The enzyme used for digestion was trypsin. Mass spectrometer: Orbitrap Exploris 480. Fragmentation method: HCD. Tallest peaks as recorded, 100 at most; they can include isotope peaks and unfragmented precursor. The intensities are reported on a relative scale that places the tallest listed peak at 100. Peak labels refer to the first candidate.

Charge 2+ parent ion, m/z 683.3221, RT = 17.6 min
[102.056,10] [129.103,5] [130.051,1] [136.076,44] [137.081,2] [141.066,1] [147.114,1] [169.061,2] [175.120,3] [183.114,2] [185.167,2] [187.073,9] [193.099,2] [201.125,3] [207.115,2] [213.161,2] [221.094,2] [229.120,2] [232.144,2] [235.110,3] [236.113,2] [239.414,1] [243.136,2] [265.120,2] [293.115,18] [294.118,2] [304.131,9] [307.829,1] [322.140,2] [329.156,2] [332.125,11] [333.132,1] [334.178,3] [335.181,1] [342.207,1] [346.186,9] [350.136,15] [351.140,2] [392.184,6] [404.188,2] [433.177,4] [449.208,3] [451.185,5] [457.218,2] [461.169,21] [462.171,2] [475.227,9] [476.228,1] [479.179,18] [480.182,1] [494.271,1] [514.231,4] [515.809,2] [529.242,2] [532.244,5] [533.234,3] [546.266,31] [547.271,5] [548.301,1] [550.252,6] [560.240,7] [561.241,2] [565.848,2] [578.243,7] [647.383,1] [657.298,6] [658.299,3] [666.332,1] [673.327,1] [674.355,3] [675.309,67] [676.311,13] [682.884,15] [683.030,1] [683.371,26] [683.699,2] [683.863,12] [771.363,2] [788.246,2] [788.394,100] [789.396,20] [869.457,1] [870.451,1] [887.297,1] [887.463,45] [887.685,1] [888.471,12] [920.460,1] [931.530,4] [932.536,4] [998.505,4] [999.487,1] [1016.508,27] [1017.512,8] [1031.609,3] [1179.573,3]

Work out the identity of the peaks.
175.12 y1 +R; 232.14 y2 +G; 346.19 y3 +N; 475.23 y4 +E; 546.27 y5 +A; 675.31 y6 +E; 788.39 y7 +I; 887.46 y8 +V; 1016.51 y9 +E; 1179.57 y10 +Y; 187.07 b2 +EG; 350.14 b3 +Y; 479.18 b4 +E; 578.24 b5 +V; 329.16 y3-NH3; 457.22 y4-H2O; 529.24 y5-NH3; 657.30 y6-H2O; 771.36 y7-NH3; 869.46 y8-H2O; 998.51 y9-H2O; 999.49 y9-NH3; 169.06 b2-H2O; 332.13 b3-H2O; 461.17 b4-H2O; 560.24 b5-H2O; 673.33 b6-H2O; 102.06 a1; 322.14 a3; 451.19 a4; 550.25 a5; 185.17 VI-CO internal; 193.10 GY-CO internal; 201.13 EV-CO internal; 213.16 VI internal; 221.09 GY internal; 229.12 EV internal; 243.14 IE internal; 265.12 YE-CO internal; 293.12 YE internal; 342.21 EVI internal; 392.18 YEV internal; 449.21 GYEV internal; 136.08 imm(Y); 137.08 imm(Y) isotope; 294.12 YE internal isotope; 333.13 b3-H2O isotope; 351.14 b3 isotope; 462.17 b4-H2O isotope; 476.23 y4 isotope; 480.18 b4 isotope; 547.27 y5 isotope; 561.24 b5-H2O isotope; 658.30 y6-H2O isotope; 676.31 y6 isotope; 789.40 y7 isotope; 888.47 y8 isotope; 1017.51 y9 isotope

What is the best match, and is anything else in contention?
EGYEVIEAENGR
Probability: 0.99

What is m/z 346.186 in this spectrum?
That's y3 at m/z 346.186, in other words the last 3 residues (NGR), charge 1+.

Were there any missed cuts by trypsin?
There are none.